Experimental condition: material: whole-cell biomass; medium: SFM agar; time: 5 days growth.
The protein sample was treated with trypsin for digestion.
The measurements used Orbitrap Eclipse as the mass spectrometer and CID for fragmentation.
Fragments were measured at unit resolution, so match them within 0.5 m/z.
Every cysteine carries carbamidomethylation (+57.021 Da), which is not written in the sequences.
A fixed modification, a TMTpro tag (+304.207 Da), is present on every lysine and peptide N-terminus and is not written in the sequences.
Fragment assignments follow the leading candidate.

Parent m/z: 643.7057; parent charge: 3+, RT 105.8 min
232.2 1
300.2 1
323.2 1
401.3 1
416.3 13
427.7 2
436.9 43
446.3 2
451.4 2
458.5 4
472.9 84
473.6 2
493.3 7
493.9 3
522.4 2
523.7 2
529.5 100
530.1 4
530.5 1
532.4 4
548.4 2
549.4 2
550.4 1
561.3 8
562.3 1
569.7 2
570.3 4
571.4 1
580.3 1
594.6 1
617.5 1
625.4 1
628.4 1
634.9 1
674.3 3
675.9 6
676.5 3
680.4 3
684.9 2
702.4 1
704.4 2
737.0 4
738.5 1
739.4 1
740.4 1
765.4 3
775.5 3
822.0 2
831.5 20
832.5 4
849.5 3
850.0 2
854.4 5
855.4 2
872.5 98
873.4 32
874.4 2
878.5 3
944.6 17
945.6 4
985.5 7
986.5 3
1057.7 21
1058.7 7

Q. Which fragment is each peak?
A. b5^2+ = 416.3 | y8-H2O^2+ = 427.7 | y8^2+ = 436.9 | y4 = 446.3 | b6^2+ = 472.9 | y9^2+ = 493.3 | b7^2+ = 529.5 | b2 = 532.4 | y5 = 561.3 | y5 isotope = 562.3 | y6 = 674.3 | b10-H2O^2+ = 675.9 | b10^2+ = 684.9 | y7 = 775.5 | b5 = 831.5 | b5 isotope = 832.5 | b13^2+ = 849.5 | y8-H2O = 854.4 | y8-H2O isotope = 855.4 | y8 = 872.5 | y8 isotope = 873.4 | b6 = 944.6 | b6 isotope = 945.6 | y9 = 985.5 | y9 isotope = 986.5 | b7 = 1057.7 | b7 isotope = 1058.7

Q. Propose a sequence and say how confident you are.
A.
1. NLLGELLPTLDDVGR, firm

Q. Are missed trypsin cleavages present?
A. The peptide contains none.